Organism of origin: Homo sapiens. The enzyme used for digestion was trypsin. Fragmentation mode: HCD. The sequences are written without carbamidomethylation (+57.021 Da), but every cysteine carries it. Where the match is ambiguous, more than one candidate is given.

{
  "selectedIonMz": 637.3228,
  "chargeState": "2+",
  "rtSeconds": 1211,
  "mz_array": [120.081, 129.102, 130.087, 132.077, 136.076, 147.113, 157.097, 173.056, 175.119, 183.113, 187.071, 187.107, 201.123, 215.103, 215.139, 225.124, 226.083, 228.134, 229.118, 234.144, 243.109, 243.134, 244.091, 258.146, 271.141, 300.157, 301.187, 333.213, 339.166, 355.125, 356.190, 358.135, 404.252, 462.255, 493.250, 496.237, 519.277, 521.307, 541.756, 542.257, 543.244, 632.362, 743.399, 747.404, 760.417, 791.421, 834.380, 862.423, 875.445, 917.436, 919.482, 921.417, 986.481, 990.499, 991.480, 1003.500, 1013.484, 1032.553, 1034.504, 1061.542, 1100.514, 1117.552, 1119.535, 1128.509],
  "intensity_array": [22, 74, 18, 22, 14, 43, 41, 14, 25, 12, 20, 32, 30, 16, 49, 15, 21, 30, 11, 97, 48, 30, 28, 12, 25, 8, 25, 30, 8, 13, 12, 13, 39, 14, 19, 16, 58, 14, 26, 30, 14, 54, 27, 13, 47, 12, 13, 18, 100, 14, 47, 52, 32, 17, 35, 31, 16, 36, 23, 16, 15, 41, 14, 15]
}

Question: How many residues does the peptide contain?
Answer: 11 residues long.

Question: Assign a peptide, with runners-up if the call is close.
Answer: (carb)-LNQDQLDAVSK
Estimated probability: 0.99

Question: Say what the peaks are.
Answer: 875.445 y8, 234.144 y2, 129.102 a1, 519.277 y5, 632.362 y6, 243.109 internal-NQ, 760.417 y7, 147.113 y1, 1117.552 y10, 157.097 b1, 404.252 y4, 187.107 internal-VS, 986.481 y9-NH3, 1003.500 y9, 333.213 y3, 201.123 internal-LD-CO, 244.091 internal-QD, 743.399 y7-NH3, 271.141 b2, 187.071 internal-DA, 493.250 y9-H2O(2+), 130.087 y1-NH3, 1100.514 y10-NH3, 358.135 internal-NQD, 258.146 internal-AVS, 229.118 internal-LD, 300.157 internal-LDA

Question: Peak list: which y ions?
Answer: y1, y2, y3, y4, y5, y6, y7, y8, y9 and y10.

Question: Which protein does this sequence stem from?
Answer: Caprin-1 (CAPRIN1, Q14444), residues 88 to 98.